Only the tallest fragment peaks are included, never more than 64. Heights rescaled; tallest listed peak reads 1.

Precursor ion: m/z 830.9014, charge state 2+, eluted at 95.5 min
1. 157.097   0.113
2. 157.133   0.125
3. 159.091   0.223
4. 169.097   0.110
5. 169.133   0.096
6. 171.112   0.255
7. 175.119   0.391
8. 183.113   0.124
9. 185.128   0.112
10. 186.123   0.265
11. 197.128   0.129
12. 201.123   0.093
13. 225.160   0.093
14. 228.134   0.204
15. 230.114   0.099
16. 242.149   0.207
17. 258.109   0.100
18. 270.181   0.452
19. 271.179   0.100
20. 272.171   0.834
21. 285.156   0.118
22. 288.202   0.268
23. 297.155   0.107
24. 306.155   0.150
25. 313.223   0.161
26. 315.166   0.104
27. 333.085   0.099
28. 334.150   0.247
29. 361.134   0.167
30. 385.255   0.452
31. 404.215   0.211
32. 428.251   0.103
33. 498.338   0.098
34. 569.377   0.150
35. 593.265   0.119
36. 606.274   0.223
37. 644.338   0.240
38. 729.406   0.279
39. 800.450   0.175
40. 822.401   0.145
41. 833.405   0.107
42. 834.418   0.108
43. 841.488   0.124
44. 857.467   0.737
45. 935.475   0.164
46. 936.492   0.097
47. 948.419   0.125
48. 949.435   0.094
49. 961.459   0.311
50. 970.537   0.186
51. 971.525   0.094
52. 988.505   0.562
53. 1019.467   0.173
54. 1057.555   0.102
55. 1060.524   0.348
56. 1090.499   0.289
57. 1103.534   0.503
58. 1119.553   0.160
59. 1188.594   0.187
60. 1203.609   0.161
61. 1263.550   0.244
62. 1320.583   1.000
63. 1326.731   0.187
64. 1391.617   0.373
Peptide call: VGLAGC[Carbamidomethyl]DMGAC[Carbamidomethyl]AILPR (0.99)
Molecular formula: C68H117N21O21S3; Explained intensity: 49%; Bonds covered: 13 of 15; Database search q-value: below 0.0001; Measured neutral mass: 1659.788 Da; Order not shown by the fragments: V1-G2, G5-C6
Ions assigned:
* 157.10 = b2
* 157.13 = internal-LA-CO
* 171.11 = internal-GL
* 175.12 = y1
* 185.13 = internal-LA
* 242.15 = internal-GLA
* 270.18 = b3
* 272.17 = y2
* 333.09 = internal-GC[Carbamidomethyl]D
* 385.26 = y3
* 498.34 = y4
* 569.38 = y5
* 729.41 = y6
* 800.45 = y7
* 857.47 = y8
* 988.51 = y9
* 1103.53 = y10
* 1320.58 = y12
* 1391.62 = y13

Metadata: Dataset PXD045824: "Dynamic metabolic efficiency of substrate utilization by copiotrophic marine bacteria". Organisms in this study: Alteromonas macleodii and Ruegeria pomeroyi DSS-3. Experimental condition: strain: DSS-3; material: cells; medium: acetate. The digesting enzyme was trypsin. Instrument used: Orbitrap Fusion.